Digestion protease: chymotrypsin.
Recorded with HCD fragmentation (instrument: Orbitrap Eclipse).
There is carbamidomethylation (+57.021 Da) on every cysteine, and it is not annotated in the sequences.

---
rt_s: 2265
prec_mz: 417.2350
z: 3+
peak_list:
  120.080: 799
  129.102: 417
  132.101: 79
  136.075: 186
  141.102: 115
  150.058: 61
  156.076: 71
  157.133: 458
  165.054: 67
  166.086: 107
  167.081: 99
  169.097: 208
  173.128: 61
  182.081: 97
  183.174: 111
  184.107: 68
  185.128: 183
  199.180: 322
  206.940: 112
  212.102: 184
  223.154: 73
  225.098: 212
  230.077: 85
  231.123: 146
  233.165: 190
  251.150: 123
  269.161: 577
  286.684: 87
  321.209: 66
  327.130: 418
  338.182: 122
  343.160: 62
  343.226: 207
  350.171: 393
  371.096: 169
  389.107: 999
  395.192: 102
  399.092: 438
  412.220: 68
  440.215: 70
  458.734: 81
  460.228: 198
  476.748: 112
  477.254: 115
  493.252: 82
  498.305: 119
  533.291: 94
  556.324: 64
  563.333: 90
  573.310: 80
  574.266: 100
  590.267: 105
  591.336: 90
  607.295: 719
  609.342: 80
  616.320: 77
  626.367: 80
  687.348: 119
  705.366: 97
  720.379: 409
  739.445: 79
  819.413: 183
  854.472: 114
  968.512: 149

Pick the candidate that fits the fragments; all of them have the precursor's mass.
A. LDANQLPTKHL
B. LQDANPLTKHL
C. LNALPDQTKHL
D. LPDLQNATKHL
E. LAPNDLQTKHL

It is E, LAPNDLQTKHL. The b and y ion matches total 3 for A, 3 for B, 4 for C, 3 for D and 9 for E.

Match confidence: 99%
Ions assigned: 269.161 y2, 157.133 a2, 185.128 b2, 968.512 y8, 251.150 y2-H2O, 498.305 y4, 854.472 y7, 533.291 y9^2, 626.367 y5, 609.342 y5-NH3, 739.445 y6, 132.101 y1